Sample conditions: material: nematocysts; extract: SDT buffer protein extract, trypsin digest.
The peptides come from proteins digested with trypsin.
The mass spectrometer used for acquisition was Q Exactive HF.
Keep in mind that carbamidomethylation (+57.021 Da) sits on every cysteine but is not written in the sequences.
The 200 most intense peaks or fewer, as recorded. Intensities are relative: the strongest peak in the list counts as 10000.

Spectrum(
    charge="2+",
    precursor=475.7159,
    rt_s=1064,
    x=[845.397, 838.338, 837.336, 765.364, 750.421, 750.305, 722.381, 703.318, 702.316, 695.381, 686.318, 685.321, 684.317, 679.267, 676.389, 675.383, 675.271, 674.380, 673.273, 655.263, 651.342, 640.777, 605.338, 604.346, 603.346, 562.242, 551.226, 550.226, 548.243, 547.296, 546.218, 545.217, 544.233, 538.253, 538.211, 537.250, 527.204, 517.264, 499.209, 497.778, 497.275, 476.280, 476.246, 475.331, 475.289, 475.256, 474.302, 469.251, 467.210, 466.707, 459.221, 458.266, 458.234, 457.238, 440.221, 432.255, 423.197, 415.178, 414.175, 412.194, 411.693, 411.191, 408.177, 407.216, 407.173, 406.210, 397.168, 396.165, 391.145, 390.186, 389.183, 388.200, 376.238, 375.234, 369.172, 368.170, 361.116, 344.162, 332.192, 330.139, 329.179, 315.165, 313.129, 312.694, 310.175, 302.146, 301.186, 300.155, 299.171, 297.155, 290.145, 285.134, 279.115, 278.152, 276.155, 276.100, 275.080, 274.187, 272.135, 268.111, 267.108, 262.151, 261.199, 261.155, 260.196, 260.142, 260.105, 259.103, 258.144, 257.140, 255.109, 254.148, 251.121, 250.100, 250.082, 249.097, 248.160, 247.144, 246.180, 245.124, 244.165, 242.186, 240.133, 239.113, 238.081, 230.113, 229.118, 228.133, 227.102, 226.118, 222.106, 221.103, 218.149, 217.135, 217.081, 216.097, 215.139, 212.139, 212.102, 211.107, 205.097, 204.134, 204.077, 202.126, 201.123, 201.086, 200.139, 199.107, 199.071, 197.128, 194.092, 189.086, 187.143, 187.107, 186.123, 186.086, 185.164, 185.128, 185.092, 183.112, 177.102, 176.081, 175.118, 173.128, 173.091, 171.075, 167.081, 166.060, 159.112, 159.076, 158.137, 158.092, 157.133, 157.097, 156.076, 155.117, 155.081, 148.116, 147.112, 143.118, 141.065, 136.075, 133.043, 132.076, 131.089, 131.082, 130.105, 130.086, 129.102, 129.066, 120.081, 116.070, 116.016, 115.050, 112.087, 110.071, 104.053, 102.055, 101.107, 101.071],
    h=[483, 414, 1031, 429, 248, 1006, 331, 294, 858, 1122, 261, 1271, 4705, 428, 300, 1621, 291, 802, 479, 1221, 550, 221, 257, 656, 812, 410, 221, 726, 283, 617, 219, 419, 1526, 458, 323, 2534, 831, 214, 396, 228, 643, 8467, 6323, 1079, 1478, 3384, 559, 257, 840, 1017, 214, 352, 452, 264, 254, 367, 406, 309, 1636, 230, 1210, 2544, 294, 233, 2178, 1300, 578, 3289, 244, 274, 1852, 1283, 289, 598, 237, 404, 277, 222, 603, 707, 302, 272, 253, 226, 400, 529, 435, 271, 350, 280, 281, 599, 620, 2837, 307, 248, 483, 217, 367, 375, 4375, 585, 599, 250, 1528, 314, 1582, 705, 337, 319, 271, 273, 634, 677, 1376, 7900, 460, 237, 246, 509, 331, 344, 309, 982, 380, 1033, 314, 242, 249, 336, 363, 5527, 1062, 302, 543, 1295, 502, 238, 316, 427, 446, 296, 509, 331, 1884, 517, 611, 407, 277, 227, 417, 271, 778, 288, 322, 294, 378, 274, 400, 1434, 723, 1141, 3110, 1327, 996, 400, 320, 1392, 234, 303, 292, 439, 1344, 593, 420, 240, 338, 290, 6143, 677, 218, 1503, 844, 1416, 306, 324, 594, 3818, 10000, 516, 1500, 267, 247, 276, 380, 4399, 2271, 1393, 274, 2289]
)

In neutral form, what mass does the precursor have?
It comes to 949.417 Da, via (m/z − 1.00728) × 2.

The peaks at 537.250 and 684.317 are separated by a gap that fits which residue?
Spacing 147.067 -> phenylalanine (F), residue mass 147.068.

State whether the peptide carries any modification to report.
Modifications to report: none.

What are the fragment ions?
y1-H2O+ at 129.10; b2-H2O+ at 249.10; y1+ at 147.11; y5+ at 684.32; immonium H at 110.07; b2+ at 267.11; y1-NH3+ at 130.09; b3-H2O+ at 396.17; y2+ at 278.15; y6++ at 411.19; y4+ at 537.25; immonium Q at 101.07; immonium M at 104.05; internal FMQ at 407.17; y3-NH3+ at 389.18; b3+ at 414.18; internal MQ at 260.11; internal HFMQ at 544.23; immonium F at 120.08; a1+ at 102.06; y3+ at 406.21; y3-H2O+ at 388.20; y5+ isotope at 685.32; b5-H2O+ at 655.26; y6++ isotope at 411.69; precursor-H2O++ at 466.71; a2+ at 239.11; precursor-H2O++ isotope at 467.21; b4-H2O+ at 527.20; b2-H2O+ isotope at 250.10; internal FM-CO at 251.12; internal FM at 279.12; internal HF at 285.13; y1-H2O+ isotope at 130.11; b3-H2O+ isotope at 397.17; b5+ at 673.27; y4+ isotope at 538.25; b4+ at 545.22; b2+ isotope at 268.11; internal FMQM at 538.21; internal HF-CO at 257.14; y2-H2O+ at 260.14; b3+ isotope at 415.18; y1-NH3+ isotope at 131.09; internal FMQ isotope at 408.18; y1+ isotope at 148.12; immonium K at 101.11; y3-NH3+ isotope at 390.19; y5+ 2nd isotope at 686.32; internal MQM at 391.15; y3+ isotope at 407.22; y6++ 2nd isotope at 412.19; b4+ isotope at 546.22

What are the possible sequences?
EHFMQMK [very strong]